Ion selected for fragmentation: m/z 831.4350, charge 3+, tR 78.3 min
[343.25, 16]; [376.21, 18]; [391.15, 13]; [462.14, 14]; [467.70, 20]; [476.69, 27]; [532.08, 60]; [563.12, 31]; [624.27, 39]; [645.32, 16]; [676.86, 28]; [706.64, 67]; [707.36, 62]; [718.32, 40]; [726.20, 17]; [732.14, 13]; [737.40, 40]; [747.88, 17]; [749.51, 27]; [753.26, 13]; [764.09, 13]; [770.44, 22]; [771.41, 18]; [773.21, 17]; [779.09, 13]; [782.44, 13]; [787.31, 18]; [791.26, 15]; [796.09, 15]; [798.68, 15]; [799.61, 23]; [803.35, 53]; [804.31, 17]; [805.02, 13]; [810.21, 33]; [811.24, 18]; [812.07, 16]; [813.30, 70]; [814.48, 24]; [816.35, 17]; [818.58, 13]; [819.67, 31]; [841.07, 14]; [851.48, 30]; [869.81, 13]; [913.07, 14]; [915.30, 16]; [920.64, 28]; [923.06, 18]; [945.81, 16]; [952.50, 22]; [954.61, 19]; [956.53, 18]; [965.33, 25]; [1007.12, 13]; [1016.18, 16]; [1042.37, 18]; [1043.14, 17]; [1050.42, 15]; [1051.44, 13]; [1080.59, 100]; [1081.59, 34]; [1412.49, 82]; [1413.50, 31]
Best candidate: (+229.16)-IPALLNTQPVM(+15.99)DLDYTATDR
Reliability: firm
Could also be: none found
Mods: a TMT 6/10/11-plex tag on the N-terminus and oxidation on M11
Elemental formula: C106[13C]4H179N26[15N]O36S
Calculated monoisotopic mass: 2491.2831 Da
Error: +0.0 ppm
Matched intensity: 37%
Cleavages seen: 10 of 19
Measured neutral mass: 2491.283 Da
Residues whose order the peaks leave open: P2-L4, P9-D14, T18-R20
What each peak is:
- b1, 343.25
- y3, 391.15
- y4, 462.14
- y5, 563.12
- b4, 624.27
- y12++, 706.64
- y6, 726.20
- b5, 737.40
- b6, 851.48
- b7, 952.50
- b15-H2O++, 956.53
- b15++, 965.33
- b16-H2O++, 1007.12
- b16++, 1016.18
- b8, 1080.59
- b8 M+1, 1081.59
- y12, 1412.49
- y12 M+1, 1413.50

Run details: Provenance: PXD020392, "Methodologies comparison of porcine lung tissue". Derived from Sus scrofa domesticus. The digestion used trypsin. MS2 spectra: CID, acquired on Orbitrap Fusion Lumos. The fragment scans are low resolution (about ±0.5 m/z).